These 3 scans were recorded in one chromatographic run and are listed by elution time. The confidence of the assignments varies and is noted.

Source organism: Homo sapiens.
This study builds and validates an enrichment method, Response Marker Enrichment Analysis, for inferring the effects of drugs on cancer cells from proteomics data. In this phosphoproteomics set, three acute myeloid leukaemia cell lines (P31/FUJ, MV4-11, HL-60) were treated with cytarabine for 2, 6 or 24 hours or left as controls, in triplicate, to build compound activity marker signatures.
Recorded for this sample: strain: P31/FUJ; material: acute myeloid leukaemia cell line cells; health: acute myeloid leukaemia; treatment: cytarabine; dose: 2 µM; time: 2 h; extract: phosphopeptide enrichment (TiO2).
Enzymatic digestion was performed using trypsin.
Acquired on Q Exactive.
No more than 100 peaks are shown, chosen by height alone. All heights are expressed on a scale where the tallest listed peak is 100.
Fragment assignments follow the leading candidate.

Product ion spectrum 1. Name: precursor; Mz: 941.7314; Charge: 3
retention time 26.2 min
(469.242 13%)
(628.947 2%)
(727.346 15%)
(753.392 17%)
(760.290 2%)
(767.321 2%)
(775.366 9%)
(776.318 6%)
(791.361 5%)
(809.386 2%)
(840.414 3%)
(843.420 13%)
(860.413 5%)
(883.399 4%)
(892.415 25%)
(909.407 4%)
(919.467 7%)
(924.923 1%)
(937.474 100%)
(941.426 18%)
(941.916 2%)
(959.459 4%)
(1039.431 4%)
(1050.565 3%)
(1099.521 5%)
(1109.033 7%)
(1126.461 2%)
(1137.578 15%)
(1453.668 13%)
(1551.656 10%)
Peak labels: 753.392 -> y7 | 840.414 -> y8 | 937.474 -> y9 | 469.242 -> y9^2 | 1050.565 -> y10 | 1137.578 -> y11 | 760.290 -> b8 | 919.467 -> y9-H2O
Interpretation: GEC[Carbamidomethyl]SGPATVNNSS[Phospho]DTESIPSPHTEAAK 0.20; alternatively GEC[Carbamidomethyl]SGPATVNNS[Phospho]SDTESIPSPHTEAAK 0.20; alternatively GEC[Carbamidomethyl]SGPATVNNSSDT[Phospho]ESIPSPHTEAAK 0.10; alternatively something unlisted 0.50
The doubt is over which residue is modified.

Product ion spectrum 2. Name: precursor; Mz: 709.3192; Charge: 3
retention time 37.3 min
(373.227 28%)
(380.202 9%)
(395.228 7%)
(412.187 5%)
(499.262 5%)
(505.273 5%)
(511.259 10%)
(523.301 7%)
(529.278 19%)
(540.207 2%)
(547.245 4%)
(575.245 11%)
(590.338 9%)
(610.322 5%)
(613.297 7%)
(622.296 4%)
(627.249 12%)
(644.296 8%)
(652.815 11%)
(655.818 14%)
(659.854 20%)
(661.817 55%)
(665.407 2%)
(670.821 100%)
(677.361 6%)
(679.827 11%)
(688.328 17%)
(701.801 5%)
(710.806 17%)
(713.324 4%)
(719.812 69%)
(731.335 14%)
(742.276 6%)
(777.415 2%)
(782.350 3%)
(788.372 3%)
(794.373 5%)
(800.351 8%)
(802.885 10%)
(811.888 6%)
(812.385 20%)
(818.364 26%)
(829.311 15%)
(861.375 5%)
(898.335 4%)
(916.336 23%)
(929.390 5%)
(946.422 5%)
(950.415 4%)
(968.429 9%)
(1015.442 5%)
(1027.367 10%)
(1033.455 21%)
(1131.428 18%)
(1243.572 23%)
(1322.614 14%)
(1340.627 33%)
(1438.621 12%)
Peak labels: 627.249 -> y5 | 742.276 -> y6 | 829.311 -> y7 | 916.336 -> y8 | 1131.428 -> y10 | 1438.621 -> y13 | 719.812 -> y13^2 | 688.328 -> b6 | 644.296 -> y6-H3PO4 | 731.335 -> y7-H3PO4 | 818.364 -> y8-H3PO4 | 898.335 -> y8-H2O | 946.422 -> y9-H3PO4 | 1027.367 -> y9-NH3 | 1033.455 -> y10-H3PO4 | 622.296 -> y12-H3PO4^2 | 670.821 -> y13-H3PO4^2 | 811.888 -> y16-H3PO4^2 | 395.228 -> internal PPLS | 610.322 -> internal PPLSQS
Interpretation: EYIPGQPPLSQSSDSS[Phospho]PTR 0.80; alternatively EYIPGQPPLSQSSDS[Phospho]SPTR 0.10; alternatively EYIPGQPPLSQSSDSSPT[Phospho]R 0.10
The doubt is over which residue is modified.

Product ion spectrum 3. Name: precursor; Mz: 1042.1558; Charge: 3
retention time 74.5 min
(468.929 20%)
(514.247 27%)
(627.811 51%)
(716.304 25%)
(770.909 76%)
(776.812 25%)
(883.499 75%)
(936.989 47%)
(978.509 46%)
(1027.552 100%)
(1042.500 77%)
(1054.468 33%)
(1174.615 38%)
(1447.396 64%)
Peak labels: 883.499 -> y9 | 1027.552 -> y11 | 1174.615 -> y12 | 770.909 -> y16^2 | 514.247 -> b5
Interpretation: ALEEALSIQT[Phospho]PPSS[Phospho]PPTAFGSPEGAGALLR 0.25; alternatively ALEEALS[Phospho]IQTPPSS[Phospho]PPTAFGSPEGAGALLR 0.10; alternatively ALEEALS[Phospho]IQT[Phospho]PPSSPPTAFGSPEGAGALLR 0.10; alternatively ALEEALSIQT[Phospho]PPS[Phospho]SPPTAFGSPEGAGALLR 0.10; alternatively something unlisted 0.45
The doubt is over which residue is modified.